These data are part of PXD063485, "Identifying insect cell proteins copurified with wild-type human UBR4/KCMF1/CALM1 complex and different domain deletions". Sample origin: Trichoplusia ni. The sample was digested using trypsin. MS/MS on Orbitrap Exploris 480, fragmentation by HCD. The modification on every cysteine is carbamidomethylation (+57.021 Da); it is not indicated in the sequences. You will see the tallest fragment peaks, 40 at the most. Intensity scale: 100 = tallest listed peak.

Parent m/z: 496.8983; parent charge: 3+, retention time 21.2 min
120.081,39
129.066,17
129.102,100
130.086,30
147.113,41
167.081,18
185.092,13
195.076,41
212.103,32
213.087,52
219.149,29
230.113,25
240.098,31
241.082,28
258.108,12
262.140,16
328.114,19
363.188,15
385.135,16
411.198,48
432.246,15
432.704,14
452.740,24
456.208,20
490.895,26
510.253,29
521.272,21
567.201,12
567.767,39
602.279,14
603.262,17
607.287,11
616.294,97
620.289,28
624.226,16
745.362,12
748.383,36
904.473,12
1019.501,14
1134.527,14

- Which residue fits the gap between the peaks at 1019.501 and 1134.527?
  The gap equals 115.026 and corresponds to aspartate (D), which has a residue mass of 115.027.

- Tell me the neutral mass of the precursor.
  That works out to 1487.673 Da: (m/z − 1.00728) × 3.

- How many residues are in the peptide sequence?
  The peptide is 13 residues long.

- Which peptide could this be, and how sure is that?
  QEPDDGVKQETDK [99%]

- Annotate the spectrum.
  129.102 is y1-H2O, 130.086 is y1-NH3, 147.113 is y1, 185.092 is int. PD-CO, 213.087 is int. PD, 230.113 is a2, 240.098 is b2-H2O, 241.082 is b2-NH3, 258.108 is b2, 262.140 is y2, 328.114 is int. PDD, 363.188 is y3, 385.135 is int. PDDG, 411.198 is y11+++, 452.740 is y8++, 490.895 is precursor-H2O+++, 510.253 is y9++, 567.201 is b5-H2O, 567.767 is y10++, 602.279 is y5-H2O, 603.262 is y5-NH3, 607.287 is y11-H2O++, 616.294 is y11++, 620.289 is y5, 624.226 is b6-H2O, 748.383 is y6, 904.473 is y8, 1019.501 is y9, 1134.527 is y10